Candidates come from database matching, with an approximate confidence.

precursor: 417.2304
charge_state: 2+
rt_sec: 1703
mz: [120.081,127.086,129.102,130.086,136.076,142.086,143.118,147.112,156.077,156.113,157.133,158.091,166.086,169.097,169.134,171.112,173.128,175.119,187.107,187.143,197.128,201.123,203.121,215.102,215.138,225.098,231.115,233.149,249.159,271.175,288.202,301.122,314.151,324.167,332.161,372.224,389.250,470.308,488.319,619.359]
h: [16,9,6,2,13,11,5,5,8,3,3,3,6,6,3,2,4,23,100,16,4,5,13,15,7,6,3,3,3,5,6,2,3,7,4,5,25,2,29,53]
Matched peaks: y1 +R (175.12), y2 +I (288.20), y3 +T (389.25), y4 +V (488.32), y5 +M (619.36), b2 +DV (215.10), y1-NH3 (158.09), y2-NH3 (271.18), y3-NH3 (372.22), y4-H2O (470.31), a2 (187.11), internal-VT-CO (173.13), internal-TI-CO (187.14), internal-TI-H2O (197.13), internal-VT (201.12), internal-VM-CO (203.12), internal-TI (215.14), internal-VM (231.12), internal-MVT-H2O (314.15), internal-MVT (332.16)
Peptide matches:
1) DVMVTIR - 99%
Elemental formula: C35H64N10O11S | Theoretical neutral mass: 832.4477 Da | Cleavages seen: 5 of 6 | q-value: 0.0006 | Organism: Mus musculus | Cleavage: one end was not made by the enzyme | Order taken from the database: D1-V2

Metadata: The sample was sourced from Mus musculus. Kidney mitochondrial membranes (20 µg) digested with trypsin in 0.5% deoxycholate for 48 h; deoxycholate removed by ethyl acetate extraction; nano C18 reverse-phase LC, 84 min gradient; Q Exactive Plus, HCD top-10 DDA, label-free. Recorded for this sample: material: kidney mitochondrial membranes; genotype: Ndufs4 knockout (-/-); health: Leigh syndrome model; time: age 4-5 weeks. Proteolysis: trypsin. These are HCD spectra.